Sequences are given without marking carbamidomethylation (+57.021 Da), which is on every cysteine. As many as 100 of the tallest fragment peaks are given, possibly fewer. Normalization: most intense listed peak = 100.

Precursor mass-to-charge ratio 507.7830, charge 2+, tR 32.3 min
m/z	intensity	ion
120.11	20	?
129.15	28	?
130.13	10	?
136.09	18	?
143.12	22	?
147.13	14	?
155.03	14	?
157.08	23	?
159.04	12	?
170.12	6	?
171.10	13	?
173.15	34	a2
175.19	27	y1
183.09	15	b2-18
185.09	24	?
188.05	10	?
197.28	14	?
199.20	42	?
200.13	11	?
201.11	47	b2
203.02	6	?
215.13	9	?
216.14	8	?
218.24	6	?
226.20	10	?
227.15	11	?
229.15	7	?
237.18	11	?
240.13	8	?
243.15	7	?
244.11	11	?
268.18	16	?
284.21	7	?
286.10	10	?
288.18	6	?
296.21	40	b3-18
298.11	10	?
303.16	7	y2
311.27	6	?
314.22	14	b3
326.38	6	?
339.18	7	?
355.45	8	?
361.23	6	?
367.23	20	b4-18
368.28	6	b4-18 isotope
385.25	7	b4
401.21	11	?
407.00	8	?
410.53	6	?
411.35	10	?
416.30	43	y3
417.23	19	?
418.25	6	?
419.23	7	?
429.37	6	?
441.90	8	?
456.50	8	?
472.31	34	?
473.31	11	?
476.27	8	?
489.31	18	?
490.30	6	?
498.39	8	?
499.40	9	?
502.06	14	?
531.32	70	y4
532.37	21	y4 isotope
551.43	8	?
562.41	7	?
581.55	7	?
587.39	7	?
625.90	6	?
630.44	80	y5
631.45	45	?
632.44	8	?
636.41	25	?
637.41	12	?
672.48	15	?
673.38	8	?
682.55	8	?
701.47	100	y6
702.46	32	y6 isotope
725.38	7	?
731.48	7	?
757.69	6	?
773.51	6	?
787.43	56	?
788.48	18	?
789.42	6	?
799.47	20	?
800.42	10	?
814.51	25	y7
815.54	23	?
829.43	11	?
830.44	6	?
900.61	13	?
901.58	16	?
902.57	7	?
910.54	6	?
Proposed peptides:
1. EALAVDLQR	99%
Molecular formula: C43H75N13O15; Theoretical neutral mass: 1013.5506 Da; Intensity explained: 36%; Backbone bonds with an ion: 7 of 8; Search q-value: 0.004; From protein: Rootletin-like coiled-coil domain-containing protein (A0A913X998); Protein positions: 983-991; Protein's organism: Exaiptasia diaphana; Observed mass: 1013.551 Da; Order taken from the database: E1-A2

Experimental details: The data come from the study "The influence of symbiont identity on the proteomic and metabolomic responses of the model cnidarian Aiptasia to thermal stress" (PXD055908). The sample is from Exaiptasia diaphana. Conditions of this sample: material: host tissue fraction (symbionts removed). Enzyme used for proteolysis: trypsin. Setup: Orbitrap Fusion Lumos, HCD. Fragment tolerance: 0.5 m/z.